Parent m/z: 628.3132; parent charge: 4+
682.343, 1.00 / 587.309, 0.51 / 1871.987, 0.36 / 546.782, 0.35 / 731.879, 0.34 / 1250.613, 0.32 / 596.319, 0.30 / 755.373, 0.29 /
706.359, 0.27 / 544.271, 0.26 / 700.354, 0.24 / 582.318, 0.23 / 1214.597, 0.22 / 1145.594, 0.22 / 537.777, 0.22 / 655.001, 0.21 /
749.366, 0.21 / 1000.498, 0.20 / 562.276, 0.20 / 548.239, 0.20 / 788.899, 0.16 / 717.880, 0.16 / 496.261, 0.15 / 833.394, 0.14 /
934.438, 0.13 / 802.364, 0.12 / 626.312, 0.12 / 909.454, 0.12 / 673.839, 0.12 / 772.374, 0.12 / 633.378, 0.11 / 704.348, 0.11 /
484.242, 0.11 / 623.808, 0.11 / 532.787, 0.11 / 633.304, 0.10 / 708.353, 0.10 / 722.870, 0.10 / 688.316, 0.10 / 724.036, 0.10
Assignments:
mz,ion
548.239,y5
704.348,y6
833.394,y7
934.438,y8
496.261,b8++
546.782,b9++
596.319,b10++
682.343,b12++
731.879,b13++
788.899,b14++
655.001,b17+++
706.359,b19+++
755.373,b20+++
484.242,y5-CH4SO
537.777,b9-H2O++
587.309,b10-H2O++
722.870,b13-H2O++
623.808,prec-H2O++++
ID: IYSHYKQATVGDVNTERPGM[+15.9949]LD - probable
Molecular formula: C108H168N30O37S
Mass error: +13.1 ppm
Share of listed intensity explained: 55%
Taxon: Camelus dromedarius
Observed mass: 2509.224 Da

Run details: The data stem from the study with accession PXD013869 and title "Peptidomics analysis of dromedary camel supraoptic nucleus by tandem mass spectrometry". Source organism: Camelus dromedarius. Protease digestion: not performed. Tandem mass spectra were obtained on impact HD.